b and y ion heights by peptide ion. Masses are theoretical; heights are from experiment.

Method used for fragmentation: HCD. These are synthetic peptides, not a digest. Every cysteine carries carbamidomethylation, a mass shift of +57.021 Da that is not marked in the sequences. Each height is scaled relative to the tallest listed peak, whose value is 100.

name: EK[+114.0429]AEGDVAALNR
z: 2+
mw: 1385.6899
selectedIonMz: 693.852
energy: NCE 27
m_z: [1015.517, 815.437, 944.480, 544.320, 372.188, 473.283, 643.389, 402.246, 289.162, 443.225, 629.331, 758.416, 175.119, 572.267, 744.316, 843.384, 914.421, 985.458, 1098.543]
intensity: [100, 59, 50, 31, 22, 22, 21, 16, 14, 14, 12, 10, 5, 3, 2, 2, 2, 2, 2]
annotation: ["y10", "y8", "y9", "y5", "b2", "y4", "y6", "y3", "y2", "b3", "y11 2+", "y7", "y1", "b4", "b6", "b7", "b8", "b9", "b10"]

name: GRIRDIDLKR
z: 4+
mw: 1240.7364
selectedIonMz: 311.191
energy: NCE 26
m_z: [413.730, 208.653, 303.214, 299.675, 175.119, 356.217, 242.161, 416.298]
intensity: [100, 64, 38, 26, 10, 4, 1, 1]
annotation: ["b7 2+", "y3 2+", "y2", "b5 2+", "y1", "b6 2+", "b4 2+", "y3"]

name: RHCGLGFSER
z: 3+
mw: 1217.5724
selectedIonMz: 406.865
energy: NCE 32
m_z: [595.283, 511.219, 256.113, 391.194, 227.603, 175.119, 294.167, 538.262, 681.325, 708.367, 765.389, 147.587, 304.162, 341.166, 454.198, 624.303, 312.655, 925.420, 269.635]
intensity: [100, 66, 46, 46, 32, 27, 24, 23, 13, 11, 11, 9, 6, 5, 5, 5, 3, 3, 2]
annotation: ["y5", "b4", "b4 2+", "y3", "b3 2+", "y1", "b2", "y4", "b6", "y6", "y7", "b2 2+", "y2", "b6 2+", "b3", "b5", "b5 2+", "y8", "y4 2+"]

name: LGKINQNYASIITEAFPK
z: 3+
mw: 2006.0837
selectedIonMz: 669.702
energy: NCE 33
m_z: [244.166, 692.361, 805.445, 1005.562, 768.436, 391.234, 591.314, 1076.599, 462.271, 918.529, 1089.569, 384.722, 147.113, 654.393, 931.500, 466.253, 1002.537, 545.288, 299.208, 412.292, 1202.653, 526.335, 171.113, 620.335, 403.226, 501.772, 708.896, 327.700, 658.372, 1239.662]
intensity: [100, 99, 89, 57, 28, 27, 25, 25, 22, 22, 18, 16, 15, 14, 11, 10, 10, 9, 8, 8, 8, 7, 5, 5, 3, 3, 3, 2, 2, 2]
annotation: ["y2", "y6", "y7", "y9", "b7", "y3", "y5", "y10", "y4", "y8", "b10", "b7 2+", "y1", "b6", "b8", "b8 2+", "b9", "b10 2+", "b3", "b4", "b11", "b5", "b2", "y11 2+", "y7 2+", "b9 2+", "b13 2+", "b6 2+", "b12 2+", "y11"]